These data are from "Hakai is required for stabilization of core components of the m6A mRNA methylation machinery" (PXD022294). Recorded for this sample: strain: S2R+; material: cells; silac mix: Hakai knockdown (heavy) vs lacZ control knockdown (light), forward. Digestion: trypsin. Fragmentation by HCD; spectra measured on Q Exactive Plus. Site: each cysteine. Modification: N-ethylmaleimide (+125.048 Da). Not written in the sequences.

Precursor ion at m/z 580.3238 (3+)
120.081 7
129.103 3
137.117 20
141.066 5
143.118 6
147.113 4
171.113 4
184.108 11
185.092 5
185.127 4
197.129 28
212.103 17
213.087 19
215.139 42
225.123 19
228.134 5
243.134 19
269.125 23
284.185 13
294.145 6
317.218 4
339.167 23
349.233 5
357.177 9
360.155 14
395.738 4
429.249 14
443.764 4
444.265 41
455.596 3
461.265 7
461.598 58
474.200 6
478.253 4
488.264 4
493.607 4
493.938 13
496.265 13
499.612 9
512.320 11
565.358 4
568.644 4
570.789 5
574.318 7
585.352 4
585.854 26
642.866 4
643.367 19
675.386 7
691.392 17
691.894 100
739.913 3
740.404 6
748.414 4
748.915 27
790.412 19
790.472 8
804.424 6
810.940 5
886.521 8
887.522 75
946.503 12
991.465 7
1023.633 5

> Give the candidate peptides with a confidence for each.
ELNPDFK(+8.01)PPQK(+8.01)PFR(+10.01), probability 99%

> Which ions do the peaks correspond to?
120.08 imm. F, 184.11 int. NP-CO, 185.09 int. PD-CO, 185.13 y1+, 212.10 int. NP, 213.09 int. PD, 215.14 a2+, 225.12 b2-H2O+, 228.13 int. LN, 243.13 b2+, 284.19 int. FK(+8.01), 339.17 b3-H2O+, 357.18 b3+, 360.16 int. PDF, 395.74 y6++, 429.25 y3+, 444.27 y7++, 461.60 y11+++, 474.20 int. NPDF, 496.27 int. PDFK(+8.01), 499.61 y12+++, 512.32 y8++, 565.36 y4+, 574.32 parent-H2O+++, 585.85 y9++, 643.37 y10++, 691.89 y11++, 739.91 y12-H2O++, 740.40 y12-NH3++, 748.92 y12++, 790.47 y6+, 887.52 y7+, 1023.63 y8+